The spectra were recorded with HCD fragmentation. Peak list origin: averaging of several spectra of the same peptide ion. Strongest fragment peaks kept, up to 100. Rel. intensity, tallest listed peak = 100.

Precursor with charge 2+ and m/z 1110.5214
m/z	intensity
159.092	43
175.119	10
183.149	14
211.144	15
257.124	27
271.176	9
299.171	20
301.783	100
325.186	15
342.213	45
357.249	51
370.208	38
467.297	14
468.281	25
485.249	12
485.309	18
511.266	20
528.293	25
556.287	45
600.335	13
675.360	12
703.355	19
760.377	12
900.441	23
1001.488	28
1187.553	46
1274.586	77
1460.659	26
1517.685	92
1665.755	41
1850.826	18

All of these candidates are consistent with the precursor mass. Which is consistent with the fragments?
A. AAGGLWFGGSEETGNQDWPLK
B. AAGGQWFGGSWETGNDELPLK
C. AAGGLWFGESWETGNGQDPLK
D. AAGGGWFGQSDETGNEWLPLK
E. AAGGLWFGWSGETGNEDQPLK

Option E: AAGGLWFGWSGETGNEDQPLK. The matched b and y ions number 11 for A, 2 for B, 10 for C, 2 for D and 15 for E.

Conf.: 99%
Ion assignments: 357.249 = y3 +PLK, 485.309 = y4 +Q, 600.335 = y5 +D, 900.441 = y8 +GNE, 1001.488 = y9 +T, 1187.553 = y11 +GE, 1274.586 = y12 +S, 1460.659 = y13 +W, 1517.685 = y14 +G, 1850.826 = y16 +WF, 257.124 = b4, 370.208 = b5 +L, 556.287 = b6 +W, 703.355 = b7 +F, 760.377 = b8 +G, 467.297 = y4-H2O, 468.281 = y4-NH3, 342.213 = a5, 528.293 = a6, 675.360 = a7, 183.149 = int PL-CO, 211.144 = int PL, 299.171 = int AGGL, 159.092 = imm(W)